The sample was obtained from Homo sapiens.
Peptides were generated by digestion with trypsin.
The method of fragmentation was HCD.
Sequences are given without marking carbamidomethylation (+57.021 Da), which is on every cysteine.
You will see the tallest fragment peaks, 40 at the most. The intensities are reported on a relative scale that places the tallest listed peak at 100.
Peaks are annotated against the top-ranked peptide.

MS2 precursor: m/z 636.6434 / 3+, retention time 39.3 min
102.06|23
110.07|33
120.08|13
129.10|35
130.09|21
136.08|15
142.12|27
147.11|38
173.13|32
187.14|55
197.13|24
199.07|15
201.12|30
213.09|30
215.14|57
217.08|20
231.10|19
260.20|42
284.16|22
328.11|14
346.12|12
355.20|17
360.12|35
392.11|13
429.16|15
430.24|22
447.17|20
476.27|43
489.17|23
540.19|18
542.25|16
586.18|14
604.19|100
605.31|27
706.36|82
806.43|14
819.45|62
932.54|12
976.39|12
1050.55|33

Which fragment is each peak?
m/z 147.11: y1
m/z 260.20: y2
m/z 476.27: y4
m/z 605.31: y5
m/z 706.36: y6
m/z 819.45: y7
m/z 932.54: y8
m/z 215.14: b2
m/z 976.39: b9
m/z 129.10: y1-H2O
m/z 130.09: y1-NH3
m/z 197.13: b2-H2O
m/z 284.16: b3-H2O
m/z 355.20: b4-H2O
m/z 187.14: a2
m/z 199.07: ES-H2O internal
m/z 213.09: PD internal
m/z 217.08: ES internal
m/z 231.10: TE internal
m/z 328.11: ESE-H2O internal
m/z 346.12: ESE internal
m/z 360.12: PDM(+15.99) internal
m/z 392.11: DM(+15.99)E internal
m/z 447.17: TESE internal
m/z 489.17: PDM(+15.99)E internal
m/z 604.19: PDM(+15.99)ED internal
m/z 102.06: E immonium

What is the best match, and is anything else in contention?
ITSAPDM(+15.99)EDILTESEIK 99%